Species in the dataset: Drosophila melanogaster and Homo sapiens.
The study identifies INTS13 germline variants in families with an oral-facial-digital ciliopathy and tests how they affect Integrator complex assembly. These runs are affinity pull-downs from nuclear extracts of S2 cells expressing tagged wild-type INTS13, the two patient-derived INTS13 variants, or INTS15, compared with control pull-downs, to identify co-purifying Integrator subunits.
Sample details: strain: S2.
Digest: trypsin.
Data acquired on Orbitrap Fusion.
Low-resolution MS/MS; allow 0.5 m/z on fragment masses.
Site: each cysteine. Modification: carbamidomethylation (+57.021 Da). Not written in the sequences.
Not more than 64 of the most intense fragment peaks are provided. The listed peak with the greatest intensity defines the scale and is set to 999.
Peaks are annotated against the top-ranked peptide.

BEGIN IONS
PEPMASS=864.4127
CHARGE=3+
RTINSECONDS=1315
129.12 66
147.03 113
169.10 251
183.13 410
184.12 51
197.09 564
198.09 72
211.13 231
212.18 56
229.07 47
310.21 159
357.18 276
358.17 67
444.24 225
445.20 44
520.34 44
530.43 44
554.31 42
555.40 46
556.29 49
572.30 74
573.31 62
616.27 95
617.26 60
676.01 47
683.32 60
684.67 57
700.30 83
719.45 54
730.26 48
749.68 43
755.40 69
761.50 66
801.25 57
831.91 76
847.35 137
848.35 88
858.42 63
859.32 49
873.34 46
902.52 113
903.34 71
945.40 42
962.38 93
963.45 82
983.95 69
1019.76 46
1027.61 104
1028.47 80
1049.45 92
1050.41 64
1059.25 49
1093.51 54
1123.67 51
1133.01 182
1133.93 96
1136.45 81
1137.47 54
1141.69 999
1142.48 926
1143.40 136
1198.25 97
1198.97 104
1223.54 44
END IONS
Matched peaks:
129.12 y1-18
147.03 y1
169.10 a2
197.09 b2
310.21 b3
357.18 y3
358.17 y3 isotope
444.24 y4
445.20 y4 isotope
554.31 y5-18
572.30 y5
683.32 y6-17
700.30 y6
847.35 y7
848.35 y7 isotope
902.52 y19^2+
945.40 y8-17
962.38 y8
983.95 y20^2+
1027.61 y21^2+
1049.45 y9
1050.41 y9 isotope
1136.45 y10
1137.47 y10 isotope
1141.69 y23^2+
1198.25 y24^2+
1223.54 y11
Peptide call: VPLPMSYHGGAGGGSSSSDFQQSPLK (firm)
Intensity explained: 52%
Cleavages seen: 15 of 25
Precursor neutral mass: 2590.216 Da